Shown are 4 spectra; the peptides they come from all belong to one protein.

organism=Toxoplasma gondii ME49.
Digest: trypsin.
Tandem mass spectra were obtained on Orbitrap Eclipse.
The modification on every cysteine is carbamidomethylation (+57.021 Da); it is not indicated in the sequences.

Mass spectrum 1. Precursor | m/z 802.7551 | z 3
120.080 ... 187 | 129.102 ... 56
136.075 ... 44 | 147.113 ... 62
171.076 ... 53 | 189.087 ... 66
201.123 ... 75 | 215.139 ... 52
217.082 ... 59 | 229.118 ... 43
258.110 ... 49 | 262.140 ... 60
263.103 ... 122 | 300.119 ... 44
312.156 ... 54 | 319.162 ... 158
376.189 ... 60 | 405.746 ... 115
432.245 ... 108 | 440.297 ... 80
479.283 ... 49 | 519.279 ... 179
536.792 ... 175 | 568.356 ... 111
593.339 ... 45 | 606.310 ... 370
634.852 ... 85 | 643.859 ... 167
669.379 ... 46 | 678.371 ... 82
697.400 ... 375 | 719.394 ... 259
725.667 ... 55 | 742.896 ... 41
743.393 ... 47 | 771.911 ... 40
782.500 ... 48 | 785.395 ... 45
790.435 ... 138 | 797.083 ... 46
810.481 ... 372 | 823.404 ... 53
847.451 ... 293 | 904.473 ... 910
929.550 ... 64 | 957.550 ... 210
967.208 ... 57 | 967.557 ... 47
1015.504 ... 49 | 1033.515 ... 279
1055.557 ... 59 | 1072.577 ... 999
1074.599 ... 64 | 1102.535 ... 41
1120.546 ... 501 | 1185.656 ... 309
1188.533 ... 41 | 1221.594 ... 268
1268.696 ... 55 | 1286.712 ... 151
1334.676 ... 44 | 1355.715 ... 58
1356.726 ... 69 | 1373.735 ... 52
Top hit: RLGLQELFDLTSEGGALSSLGDK 0.99
Assigned peaks: 1072.58 (b9) | 904.47 (y10) | 1120.55 (y12) | 697.40 (b6) | 810.48 (b7) | 606.31 (y6) | 1185.66 (b10) | 847.45 (y9) | 1033.52 (y11) | 1221.59 (y13) | 719.39 (y7) | 957.55 (b8) | 120.08 (immonium F) | 519.28 (y5) | 536.79 (b9²⁺) | 643.86 (b11²⁺) | 319.16 (y3) | 1286.71 (b11) | 790.44 (y8) | 263.10 (internal-FD) | 405.75 (b7²⁺) | 568.36 (b5) | 432.25 (y4) | 634.85 (b11-H2O²⁺) | 678.37 (b12-H2O²⁺) | 440.30 (b4) | 201.12 (internal-LS) | 1356.73 (b12-NH3) | 189.09 (internal-TS) | 929.55 (a8) | 147.11 (y1) | 376.19 (internal-LFD) | 262.14 (y2) | 217.08 (internal-SE) | 1055.56 (b9-NH3) | 129.10 (y1-H2O) | 1268.70 (b11-H2O) | 171.08 (internal-TS-H2O) | 1373.74 (b12) | 215.14 (internal-LT) | 479.28 (b8²⁺) | 1015.50 (y11-H2O) | 258.11 (internal-QE) | 743.39 (b13-H2O²⁺+i) | 797.08 (precursor-NH3³⁺) | 593.34 (b10²⁺) | 1334.68 (y14) | 229.12 (internal-DL) | 1102.54 (y12-H2O) | 742.90 (b13-H2O²⁺)

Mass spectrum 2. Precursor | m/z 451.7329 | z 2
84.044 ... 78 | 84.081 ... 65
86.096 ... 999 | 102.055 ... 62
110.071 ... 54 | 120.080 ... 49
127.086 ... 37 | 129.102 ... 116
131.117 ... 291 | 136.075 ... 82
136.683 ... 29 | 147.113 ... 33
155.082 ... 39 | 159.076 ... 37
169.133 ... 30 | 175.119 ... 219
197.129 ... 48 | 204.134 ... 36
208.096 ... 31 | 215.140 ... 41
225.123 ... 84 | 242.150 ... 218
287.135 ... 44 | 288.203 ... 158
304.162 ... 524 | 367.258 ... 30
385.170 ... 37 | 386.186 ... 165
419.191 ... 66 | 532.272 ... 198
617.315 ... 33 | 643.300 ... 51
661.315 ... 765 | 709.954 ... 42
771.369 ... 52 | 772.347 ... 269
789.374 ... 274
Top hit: LQELDER 0.99
Assigned peaks: 86.10 (immonium L/I) | 661.32 (y5) | 304.16 (y2) | 789.37 (y6) | 772.35 (y6-NH3) | 175.12 (y1) | 242.15 (b2) | 532.27 (y4) | 386.19 (y6-H2O²⁺) | 225.12 (b2-NH3) | 84.04 (immonium E-H2O) | 419.19 (y3) | 102.06 (immonium E) | 771.37 (y6-H2O) | 643.30 (y5-H2O) | 287.14 (y2-NH3)

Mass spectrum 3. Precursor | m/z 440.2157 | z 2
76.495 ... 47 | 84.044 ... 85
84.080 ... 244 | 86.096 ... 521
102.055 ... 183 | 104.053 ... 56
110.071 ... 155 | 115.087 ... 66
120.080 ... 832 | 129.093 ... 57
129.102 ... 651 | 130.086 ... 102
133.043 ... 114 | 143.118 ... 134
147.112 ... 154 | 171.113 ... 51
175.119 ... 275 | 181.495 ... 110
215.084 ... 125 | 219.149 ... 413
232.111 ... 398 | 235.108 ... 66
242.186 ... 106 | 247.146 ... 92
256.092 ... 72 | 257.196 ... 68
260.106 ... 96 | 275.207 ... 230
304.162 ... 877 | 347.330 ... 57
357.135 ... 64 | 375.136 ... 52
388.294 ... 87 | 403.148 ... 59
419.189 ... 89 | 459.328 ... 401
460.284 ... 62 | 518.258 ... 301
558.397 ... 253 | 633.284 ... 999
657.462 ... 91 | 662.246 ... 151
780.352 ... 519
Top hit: VFDVDER 0.99
Assigned peaks: 633.28 (y5) | 304.16 (y2) | 120.08 (immonium F) | 780.35 (y6) | 219.15 (a2) | 518.26 (y4) | 175.12 (y1) | 102.06 (immonium E) | 247.15 (b2) | 419.19 (y3) | 84.04 (immonium E-H2O)
Probable co-eluting peptide: CVDTGEVVAIKK (3+), giving 147.11 (y1) | 260.11 (b2) | 275.21 (y2) | 375.14 (b3) | 388.29 (y3) | 459.33 (y4) | 558.40 (y5) | 657.46 (y6) | 662.25 (b6)

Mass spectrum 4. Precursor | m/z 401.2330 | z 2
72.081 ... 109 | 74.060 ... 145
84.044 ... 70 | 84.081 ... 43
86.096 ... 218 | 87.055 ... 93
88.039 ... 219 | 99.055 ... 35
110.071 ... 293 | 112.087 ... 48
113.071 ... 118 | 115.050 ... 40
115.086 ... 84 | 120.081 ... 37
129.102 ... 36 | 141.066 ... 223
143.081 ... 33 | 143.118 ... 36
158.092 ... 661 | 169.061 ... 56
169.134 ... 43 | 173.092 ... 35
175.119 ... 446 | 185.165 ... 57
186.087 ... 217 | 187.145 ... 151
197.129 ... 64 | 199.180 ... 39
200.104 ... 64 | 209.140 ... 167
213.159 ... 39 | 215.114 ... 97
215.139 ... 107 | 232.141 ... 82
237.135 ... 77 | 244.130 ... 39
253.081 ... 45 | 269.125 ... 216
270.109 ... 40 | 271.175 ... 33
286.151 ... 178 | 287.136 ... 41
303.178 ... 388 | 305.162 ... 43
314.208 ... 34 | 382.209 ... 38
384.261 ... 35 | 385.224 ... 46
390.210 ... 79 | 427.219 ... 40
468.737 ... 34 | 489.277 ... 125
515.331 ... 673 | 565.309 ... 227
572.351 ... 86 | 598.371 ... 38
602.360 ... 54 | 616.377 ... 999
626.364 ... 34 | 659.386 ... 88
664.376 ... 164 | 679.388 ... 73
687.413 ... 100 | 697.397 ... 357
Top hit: AAGLVSGAR 0.98
Assigned peaks: 158.09 (y1-NH3) | 175.12 (y1) | 303.18 (y3) | 86.10 (immonium L/I) | 286.15 (y3-NH3) | 489.28 (y5) | 72.08 (immonium V) | 659.39 (y7) | 115.09 (a2) | 390.21 (y4) | 200.10 (b3) | 602.36 (y6) | 112.09 (immonium R-NH3) | 244.13 (internal-VSG) | 143.08 (b2)

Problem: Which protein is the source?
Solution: Uncharacterized protein (TGME49_313270, S8G2W7).